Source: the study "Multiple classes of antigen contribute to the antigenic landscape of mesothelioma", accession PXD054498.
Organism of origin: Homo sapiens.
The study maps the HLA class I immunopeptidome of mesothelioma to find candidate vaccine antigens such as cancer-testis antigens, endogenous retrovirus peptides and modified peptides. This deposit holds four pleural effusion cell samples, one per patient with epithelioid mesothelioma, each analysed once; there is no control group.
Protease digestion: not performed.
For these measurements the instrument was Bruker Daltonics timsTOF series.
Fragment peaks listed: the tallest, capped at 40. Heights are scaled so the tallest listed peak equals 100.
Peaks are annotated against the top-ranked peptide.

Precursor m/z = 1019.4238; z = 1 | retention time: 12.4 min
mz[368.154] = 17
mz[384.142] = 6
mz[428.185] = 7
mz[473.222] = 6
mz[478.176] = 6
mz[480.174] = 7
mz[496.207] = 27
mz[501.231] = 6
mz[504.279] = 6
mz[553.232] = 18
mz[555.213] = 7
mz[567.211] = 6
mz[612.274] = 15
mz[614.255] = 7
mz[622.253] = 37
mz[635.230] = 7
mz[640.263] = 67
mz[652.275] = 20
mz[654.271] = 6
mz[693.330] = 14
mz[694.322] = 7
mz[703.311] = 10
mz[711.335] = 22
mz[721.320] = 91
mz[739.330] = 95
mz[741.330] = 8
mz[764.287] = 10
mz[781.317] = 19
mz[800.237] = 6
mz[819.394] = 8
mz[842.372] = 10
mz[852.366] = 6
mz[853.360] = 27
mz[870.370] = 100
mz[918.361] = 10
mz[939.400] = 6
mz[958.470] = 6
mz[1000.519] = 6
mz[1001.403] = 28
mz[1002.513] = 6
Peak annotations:
b3+: 368.15
b4+: 496.21
b5+: 553.23
a6+: 612.27
b6-H2O+: 622.25
b6+: 640.26
y6+: 652.28
a7+: 711.34
b7-H2O+: 721.32
b7+: 739.33
y7-NH3+: 764.29
y7+: 781.32
a8+: 842.37
b8-H2O+: 852.37
b8+: 870.37
precursor-H2O+: 1001.40
Candidates:
1. THEQGSVMM (near certain)
Elemental formula: C40H66N12O15S2
Calculated monoisotopic mass: 1018.4212 Da
Precursor error: -4.6 ppm
Explained intensity: 75%
Cleavages seen: 7 of 8
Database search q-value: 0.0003
Observed mass: 1018.417 Da
Residues whose order the peaks leave open: T1-H2